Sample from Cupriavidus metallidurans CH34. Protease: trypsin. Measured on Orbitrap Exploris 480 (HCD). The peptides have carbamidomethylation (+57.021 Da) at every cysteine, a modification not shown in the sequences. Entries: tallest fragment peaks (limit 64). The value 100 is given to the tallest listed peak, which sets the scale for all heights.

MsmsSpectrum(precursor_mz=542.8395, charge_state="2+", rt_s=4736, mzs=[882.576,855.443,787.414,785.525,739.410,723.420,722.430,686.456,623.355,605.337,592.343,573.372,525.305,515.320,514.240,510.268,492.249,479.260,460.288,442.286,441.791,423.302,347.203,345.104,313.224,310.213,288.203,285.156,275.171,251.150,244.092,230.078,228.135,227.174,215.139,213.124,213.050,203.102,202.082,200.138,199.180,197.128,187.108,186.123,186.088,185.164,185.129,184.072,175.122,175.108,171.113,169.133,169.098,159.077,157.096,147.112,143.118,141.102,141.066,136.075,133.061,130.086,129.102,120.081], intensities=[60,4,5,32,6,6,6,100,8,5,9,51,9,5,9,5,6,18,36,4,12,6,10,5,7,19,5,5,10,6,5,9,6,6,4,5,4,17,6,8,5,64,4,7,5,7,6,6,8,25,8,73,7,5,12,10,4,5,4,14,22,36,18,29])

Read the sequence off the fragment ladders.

Precursor record: m/z 542.8395 | charge 2+ | neutral mass 1083.664 Da.

y ladder from the C-terminus, baseline water + proton = 19.018:
y? 347.203: +328.185 = a stretch of undetermined residues
y? 460.288: +113.085 = L/I
y? 573.372: +113.084 = L/I
y? 686.456: +113.084 = L/I
y? 785.525: +99.069 = V
y? 882.576: +97.051 = P
Between the last y ion and the whole peptide (MH+): 202.10 = a gap that fits A + M, or T + T (order open)

Sequence with mass gaps: {202.10}PVLLL{328.185}. Each L may be isoleucine.

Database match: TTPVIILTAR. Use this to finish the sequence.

The gap of 202.10 is TT, calculated 202.095.
The gap of 328.185 is TAR, calculated 328.186.
Whole peptide: calculated 1083.665 Da, measured 1083.664.

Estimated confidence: strong
Not ruled out: TTPVLILTAR (very weak)
Fragment ions, assuming the first: 347.203 (y3) | 460.288 (y4) | 573.372 (y5) | 686.456 (y6) | 785.525 (y7) | 882.576 (y8) | 441.791 (y8²⁺) | 203.102 (b2) | 175.108 (a2) | 310.213 (int PVI)
Likely interfering peptide: NDDFLGFGAK [z=2] - 147.112 (y1) | 230.078 (b2) | 275.171 (y3) | 345.104 (b3) | 479.260 (y5) | 592.343 (y6) | 739.410 (y7)